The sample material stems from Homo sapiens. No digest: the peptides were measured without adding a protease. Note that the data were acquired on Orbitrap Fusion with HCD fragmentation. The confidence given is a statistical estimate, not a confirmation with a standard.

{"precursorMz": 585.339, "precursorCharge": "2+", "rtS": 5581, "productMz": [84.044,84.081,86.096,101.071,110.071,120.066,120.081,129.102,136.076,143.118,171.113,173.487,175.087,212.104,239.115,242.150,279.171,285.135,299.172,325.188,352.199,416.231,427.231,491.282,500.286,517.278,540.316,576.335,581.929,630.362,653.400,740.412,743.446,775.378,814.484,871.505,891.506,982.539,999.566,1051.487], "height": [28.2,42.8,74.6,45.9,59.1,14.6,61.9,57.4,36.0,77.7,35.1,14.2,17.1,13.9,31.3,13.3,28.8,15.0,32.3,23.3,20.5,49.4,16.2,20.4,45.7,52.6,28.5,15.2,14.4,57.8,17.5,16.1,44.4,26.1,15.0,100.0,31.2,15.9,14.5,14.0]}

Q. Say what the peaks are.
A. 279.171 (y2), 416.231 (y3), 517.278 (y4), 630.362 (y5), 743.446 (y6), 814.484 (y7), 871.505 (y8), 999.566 (y9), 500.286 (y9 2+), 171.113 (b2), 299.172 (b3), 427.231 (b5), 540.316 (b6), 653.400 (b7), 891.506 (b9), 982.539 (y9-NH3), 491.282 (y9-H2O 2+), 143.118 (a2), 576.335 (parent-H2O 2+), 239.115 (int(TH)), 242.150 (int(LQ)), 285.135 (int(HF)), 352.199 (int(LTH)), 84.044 (immonium Q-NH3), 86.096 (immonium L/I), 101.071 (immonium Q), 110.071 (immonium H), 120.081 (immonium F)

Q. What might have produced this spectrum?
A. GLQGALLTHFL (0.99)

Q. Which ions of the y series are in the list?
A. y2, y3, y4, y5, y6, y7, y8 and y9.

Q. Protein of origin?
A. Double-stranded RNA-specific adenosine deaminase (ADAR, P55265), residues 1047 to 1057.

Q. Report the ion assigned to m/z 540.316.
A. Peak at m/z 540.316, assigned b6: the first 6 residues (GLQGAL), charge 1+.